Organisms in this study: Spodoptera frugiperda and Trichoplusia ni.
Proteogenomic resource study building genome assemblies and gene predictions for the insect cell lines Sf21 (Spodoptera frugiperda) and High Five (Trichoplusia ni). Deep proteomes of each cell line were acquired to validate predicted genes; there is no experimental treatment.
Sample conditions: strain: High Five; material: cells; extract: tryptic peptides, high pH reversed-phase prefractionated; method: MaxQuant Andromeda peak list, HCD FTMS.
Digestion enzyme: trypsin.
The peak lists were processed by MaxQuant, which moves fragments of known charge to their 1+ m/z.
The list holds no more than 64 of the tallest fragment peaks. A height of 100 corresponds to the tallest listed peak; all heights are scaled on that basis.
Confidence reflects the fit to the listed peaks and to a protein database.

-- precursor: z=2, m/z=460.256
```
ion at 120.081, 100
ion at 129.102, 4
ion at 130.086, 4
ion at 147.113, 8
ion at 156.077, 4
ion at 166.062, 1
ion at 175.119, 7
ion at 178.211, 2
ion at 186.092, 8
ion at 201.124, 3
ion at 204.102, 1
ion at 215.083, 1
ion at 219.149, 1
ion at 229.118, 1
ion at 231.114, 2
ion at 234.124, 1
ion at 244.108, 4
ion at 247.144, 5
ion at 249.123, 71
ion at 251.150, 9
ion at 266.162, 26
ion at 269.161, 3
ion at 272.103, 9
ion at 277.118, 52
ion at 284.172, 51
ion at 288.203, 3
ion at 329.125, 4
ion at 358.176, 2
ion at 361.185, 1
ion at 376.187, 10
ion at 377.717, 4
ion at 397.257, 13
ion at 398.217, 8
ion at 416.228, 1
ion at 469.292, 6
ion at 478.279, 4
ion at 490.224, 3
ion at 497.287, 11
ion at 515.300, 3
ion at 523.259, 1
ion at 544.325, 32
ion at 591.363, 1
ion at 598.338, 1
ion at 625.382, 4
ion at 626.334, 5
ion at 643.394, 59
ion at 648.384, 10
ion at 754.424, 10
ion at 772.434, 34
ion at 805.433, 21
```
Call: FEVFIHK 99%
Modifications: none; Elemental formula: C46H66N10O10
Matched peaks:
120.081,immonium F
129.102,y1-H2O+
130.086,y1-NH3+
147.113,y1+
201.124,internal EV-CO
219.149,internal VF-CO
229.118,internal EV
247.144,internal VF
249.123,a2+
251.150,internal IH
266.162,y2-H2O+
277.118,b2+
284.172,y2+
358.176,b3-H2O+
376.187,b3+
377.717,y6-H2O++
397.257,y3+
398.217,internal FIH
497.287,internal VFIH
523.259,b4+
544.325,y4+
643.394,y5+
754.424,y6-H2O+
772.434,y6+